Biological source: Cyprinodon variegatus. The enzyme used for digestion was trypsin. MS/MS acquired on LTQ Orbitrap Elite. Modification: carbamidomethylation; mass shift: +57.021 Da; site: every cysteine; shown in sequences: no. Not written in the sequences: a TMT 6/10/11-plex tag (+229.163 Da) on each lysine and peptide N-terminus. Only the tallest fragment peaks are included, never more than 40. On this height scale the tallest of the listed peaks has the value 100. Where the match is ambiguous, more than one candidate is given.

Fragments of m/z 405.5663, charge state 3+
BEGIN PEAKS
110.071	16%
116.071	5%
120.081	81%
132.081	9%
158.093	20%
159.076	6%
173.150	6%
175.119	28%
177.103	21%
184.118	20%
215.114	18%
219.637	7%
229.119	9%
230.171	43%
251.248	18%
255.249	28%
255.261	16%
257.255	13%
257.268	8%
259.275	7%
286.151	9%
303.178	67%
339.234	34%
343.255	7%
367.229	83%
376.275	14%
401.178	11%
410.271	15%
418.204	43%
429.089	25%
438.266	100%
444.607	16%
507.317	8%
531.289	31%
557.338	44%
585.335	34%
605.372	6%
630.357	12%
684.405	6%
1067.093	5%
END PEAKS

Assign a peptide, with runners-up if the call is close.
* HAFVLDAGR (almost certain)

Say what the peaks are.
438.266 (b2), 367.229 (b1), 120.081 (imm F), 303.178 (y3), 557.338 (a3), 230.171 (whole tag), 418.204 (y4), 339.234 (a1), 585.335 (b3), 531.289 (y5), 175.119 (y1), 184.118 (b1(2+)), 158.093 (y1-NH3), 215.114 (y2-NH3), 110.071 (imm H), 410.271 (a2), 630.357 (y6), 401.178 (y4-NH3), 229.119 (internal-LD), 286.151 (y3-NH3), 219.637 (b2(2+)), 684.405 (b4)

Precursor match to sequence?
We calculate m/z 405.5663, so the error is 0.0 ppm.

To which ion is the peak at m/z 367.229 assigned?
m/z 367.229 is due to b1, that is, the first residue (H), charge 1+.

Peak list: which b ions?
b1, b2, b3 and b4.